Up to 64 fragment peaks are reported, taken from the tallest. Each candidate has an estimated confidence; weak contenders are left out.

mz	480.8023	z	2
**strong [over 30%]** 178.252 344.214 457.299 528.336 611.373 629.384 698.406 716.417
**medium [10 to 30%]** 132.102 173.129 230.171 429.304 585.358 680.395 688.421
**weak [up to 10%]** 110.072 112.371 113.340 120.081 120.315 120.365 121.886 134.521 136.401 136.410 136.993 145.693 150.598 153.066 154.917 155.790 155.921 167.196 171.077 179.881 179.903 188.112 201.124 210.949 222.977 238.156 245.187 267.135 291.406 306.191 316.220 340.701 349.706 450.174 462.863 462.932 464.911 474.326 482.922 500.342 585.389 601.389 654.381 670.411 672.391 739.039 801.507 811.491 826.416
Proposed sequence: (tmt)-NLATSLL [0.98]
Molecular formula: C40[13C]4H78N9[15N]O13
Share of listed intensity explained: 72%
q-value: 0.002
Observed mass: 959.590 Da
Peptide ends: one end was not made by the enzyme
Matched peaks:
- 132.102: y1
- 173.129: internal SL-CO
- 201.124: internal SL
- 230.171: cleaved tag
- 245.187: y2
- 316.220: a1
- 344.214: b1
- 429.304: a2
- 457.299: b2
- 500.342: a3
- 528.336: b3
- 601.389: a4
- 611.373: b4-H2O
- 629.384: b4
- 688.421: a5
- 698.406: b5-H2O
- 716.417: b5
- 811.491: b6-H2O

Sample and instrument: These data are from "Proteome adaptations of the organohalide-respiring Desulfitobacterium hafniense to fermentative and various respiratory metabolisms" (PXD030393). The sample was sourced from Desulfitobacterium hafniense DCB-2. Recorded for this sample: strain: DCB-2; material: cells; extract: OFF-Gel peptide fraction; fraction: 03. The peptides come from proteins digested with trypsin. Setup: Orbitrap Fusion Lumos, HCD.